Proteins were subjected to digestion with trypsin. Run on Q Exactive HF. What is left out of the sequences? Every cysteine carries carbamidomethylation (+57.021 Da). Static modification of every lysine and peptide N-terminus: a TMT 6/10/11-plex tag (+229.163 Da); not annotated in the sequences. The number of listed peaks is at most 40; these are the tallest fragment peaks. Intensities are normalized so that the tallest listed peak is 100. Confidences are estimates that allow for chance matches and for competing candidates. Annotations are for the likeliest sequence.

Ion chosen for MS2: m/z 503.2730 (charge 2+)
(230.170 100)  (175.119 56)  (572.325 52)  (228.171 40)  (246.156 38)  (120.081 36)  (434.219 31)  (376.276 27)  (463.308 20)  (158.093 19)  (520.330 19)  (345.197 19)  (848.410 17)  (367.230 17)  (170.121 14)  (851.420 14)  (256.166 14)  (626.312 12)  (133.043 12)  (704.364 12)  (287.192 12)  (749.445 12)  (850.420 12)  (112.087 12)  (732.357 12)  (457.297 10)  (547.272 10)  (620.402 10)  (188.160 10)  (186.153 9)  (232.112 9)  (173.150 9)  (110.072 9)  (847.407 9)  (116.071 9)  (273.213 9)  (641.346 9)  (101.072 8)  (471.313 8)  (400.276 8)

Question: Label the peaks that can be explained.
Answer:
mz,ion
112.087,immonium R-NH3
133.043,immonium C(cam)
158.093,y(1)-NH3
175.119,y(1)
230.170,whole tag
287.192,b(1)
400.276,b(2)
434.219,y(3)
457.297,b(3)
572.325,b(4)
704.364,a(5)
732.357,b(5)

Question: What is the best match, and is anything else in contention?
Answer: GIGDCVR [near certain]

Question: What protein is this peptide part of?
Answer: Tricarboxylate transport protein, mitochondrial (Slc25a1, Q8JZU2), residues 66 to 72.

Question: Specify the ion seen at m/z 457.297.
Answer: Peak at m/z 457.297, assigned b(3): the first 3 residues (GIG), charge 1+.